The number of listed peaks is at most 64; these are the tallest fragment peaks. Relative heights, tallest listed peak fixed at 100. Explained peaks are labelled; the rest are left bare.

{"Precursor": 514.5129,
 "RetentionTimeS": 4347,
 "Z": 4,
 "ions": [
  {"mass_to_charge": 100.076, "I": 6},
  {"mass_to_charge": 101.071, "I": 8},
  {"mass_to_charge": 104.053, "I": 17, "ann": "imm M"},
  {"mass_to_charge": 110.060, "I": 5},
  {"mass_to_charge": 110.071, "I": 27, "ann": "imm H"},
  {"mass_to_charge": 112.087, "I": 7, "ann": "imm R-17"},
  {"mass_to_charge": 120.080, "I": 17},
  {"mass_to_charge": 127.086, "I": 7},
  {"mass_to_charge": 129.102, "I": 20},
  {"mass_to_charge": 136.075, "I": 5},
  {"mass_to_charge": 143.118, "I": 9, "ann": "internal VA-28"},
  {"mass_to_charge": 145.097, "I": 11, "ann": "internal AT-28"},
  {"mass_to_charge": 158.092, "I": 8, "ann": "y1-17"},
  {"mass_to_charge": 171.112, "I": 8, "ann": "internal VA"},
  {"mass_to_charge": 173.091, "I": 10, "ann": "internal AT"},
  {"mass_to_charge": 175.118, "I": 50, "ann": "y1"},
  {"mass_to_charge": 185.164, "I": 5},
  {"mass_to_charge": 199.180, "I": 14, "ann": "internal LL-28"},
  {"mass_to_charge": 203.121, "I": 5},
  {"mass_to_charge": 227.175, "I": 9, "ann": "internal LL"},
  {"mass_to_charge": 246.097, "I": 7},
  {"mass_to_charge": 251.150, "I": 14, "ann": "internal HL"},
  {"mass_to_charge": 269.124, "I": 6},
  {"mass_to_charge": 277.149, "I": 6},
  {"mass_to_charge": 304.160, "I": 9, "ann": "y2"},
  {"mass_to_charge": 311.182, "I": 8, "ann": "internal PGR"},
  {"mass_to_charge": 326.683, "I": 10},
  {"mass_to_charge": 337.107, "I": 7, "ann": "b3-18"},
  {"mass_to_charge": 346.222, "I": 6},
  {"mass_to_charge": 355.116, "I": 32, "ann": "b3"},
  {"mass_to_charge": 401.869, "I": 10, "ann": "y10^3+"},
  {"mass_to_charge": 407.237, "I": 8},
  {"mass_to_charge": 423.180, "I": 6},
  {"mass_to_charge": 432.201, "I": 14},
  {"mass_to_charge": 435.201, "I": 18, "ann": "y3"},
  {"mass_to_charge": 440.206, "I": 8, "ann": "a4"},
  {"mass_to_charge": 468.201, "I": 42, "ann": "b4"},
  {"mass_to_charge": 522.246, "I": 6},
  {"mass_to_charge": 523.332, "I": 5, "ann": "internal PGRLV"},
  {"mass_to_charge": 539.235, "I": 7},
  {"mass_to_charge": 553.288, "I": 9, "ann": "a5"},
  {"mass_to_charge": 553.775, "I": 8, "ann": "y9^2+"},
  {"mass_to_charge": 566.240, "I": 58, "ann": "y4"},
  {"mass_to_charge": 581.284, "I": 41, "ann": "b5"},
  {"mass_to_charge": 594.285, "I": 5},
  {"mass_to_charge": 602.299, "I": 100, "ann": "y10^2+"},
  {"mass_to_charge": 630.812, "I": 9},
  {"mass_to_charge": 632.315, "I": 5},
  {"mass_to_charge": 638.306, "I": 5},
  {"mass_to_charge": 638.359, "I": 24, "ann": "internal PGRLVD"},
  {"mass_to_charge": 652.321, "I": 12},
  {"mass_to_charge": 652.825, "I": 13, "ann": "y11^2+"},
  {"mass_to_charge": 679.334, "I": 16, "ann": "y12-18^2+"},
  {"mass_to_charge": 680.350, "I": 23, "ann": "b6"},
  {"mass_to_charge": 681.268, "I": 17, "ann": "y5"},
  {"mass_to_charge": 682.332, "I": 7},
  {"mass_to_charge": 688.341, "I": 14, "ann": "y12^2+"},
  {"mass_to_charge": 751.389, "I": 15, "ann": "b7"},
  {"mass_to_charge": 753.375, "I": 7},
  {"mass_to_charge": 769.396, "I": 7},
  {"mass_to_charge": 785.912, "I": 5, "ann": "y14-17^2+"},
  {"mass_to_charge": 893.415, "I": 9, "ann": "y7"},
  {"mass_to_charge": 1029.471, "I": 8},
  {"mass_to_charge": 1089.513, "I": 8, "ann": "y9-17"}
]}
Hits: {"GC(cam)HLLVATPGRLVDMMER": "99%"}
PTMs: carbamidomethylation on C2; Chemical formula: C86H147N27O25S3; Precursor mass error: +0.1 ppm; Explained intensity: 76%; Cleavages seen: 13 of 17; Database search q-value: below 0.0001; Residues the ladder does not order: G1-H3, G10-R11, L12-V13

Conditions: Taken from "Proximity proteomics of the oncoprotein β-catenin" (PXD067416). This sample is of Homo sapiens origin. Recorded for this sample: strain: HEK293T; material: cells, streptavidin pull-down of biotinylated proteins; treatment: biotin; dose: 500 µM biotin; time: 3 h biotin labelling; medium: DMEM with 10% fetal bovine serum. Enzymatic digestion was performed using trypsin. MS instrument: LTQ Orbitrap Velos | fragmentation: HCD.